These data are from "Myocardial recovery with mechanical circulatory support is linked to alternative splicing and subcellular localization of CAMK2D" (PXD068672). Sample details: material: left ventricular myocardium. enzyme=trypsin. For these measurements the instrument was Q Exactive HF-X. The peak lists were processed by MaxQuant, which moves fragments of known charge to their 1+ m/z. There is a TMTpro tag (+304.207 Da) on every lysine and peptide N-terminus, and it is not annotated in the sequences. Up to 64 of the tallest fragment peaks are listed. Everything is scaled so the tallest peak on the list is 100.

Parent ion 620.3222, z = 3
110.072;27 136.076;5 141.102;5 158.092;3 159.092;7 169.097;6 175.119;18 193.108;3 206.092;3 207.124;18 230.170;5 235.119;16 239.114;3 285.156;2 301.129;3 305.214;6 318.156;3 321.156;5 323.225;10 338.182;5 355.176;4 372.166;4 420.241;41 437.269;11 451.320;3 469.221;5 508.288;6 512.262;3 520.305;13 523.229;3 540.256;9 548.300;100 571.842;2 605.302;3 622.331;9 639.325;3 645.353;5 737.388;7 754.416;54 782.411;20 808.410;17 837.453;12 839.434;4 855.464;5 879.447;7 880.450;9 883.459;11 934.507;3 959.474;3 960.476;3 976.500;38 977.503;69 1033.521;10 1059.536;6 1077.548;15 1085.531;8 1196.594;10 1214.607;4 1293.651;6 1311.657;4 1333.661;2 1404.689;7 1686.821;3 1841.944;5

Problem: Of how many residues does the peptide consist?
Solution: It has 13 residues.

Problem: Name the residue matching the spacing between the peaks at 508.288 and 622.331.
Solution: The two peaks differ by 114.043; this matches asparagine (N), residue mass 114.043.

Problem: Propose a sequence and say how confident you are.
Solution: {"DQPHTPAWNAVYR": "99%"}

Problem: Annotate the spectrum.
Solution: {"imm(H)": 110.072, "imm(Y)": 136.076, "internal PA-CO": 141.102, "y1-NH3": 158.092, "imm(W)": 159.092, "internal PA": 169.097, "y1": 175.119, "internal PH-CO": 207.124, "internal PH": 235.119, "internal HT": 239.114, "internal NAV": 285.156, "internal WN": 301.129, "tag ion": 305.214, "y2-NH3": 321.156, "y2": 338.182, "internal PAW": 355.176, "internal AWN": 372.166, "b1": 420.241, "internal PAWN": 469.221, "y4": 508.288, "a2": 520.305, "internal PAWNA": 540.256, "b2": 548.300, "y5-NH3": 605.302, "y5": 622.331, "internal PAWNAV": 639.325, "b3": 645.353, "a4": 754.416, "b4": 782.411, "y6": 808.410, "a5": 855.464, "y7": 879.447, "b5": 883.459, "y8-NH3": 959.474, "y8-NH3 iso1": 960.476, "y8": 976.500, "y9-H2O": 1059.536, "y9": 1077.548, "y10-H2O": 1196.594, "y10": 1214.607, "y11-H2O": 1293.651, "y11": 1311.657, "b9-H2O": 1333.661, "b10-H2O": 1404.689}

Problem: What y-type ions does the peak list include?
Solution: y1, y2, y4, y5, y6, y7, y8, y9, y10 and y11.

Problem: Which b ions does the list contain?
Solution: b1, b2, b3, b4 and b5.

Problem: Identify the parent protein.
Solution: Cadherin-2 (CDH2, P19022), residues 409 to 421.

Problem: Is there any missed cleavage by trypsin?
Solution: No missed sites.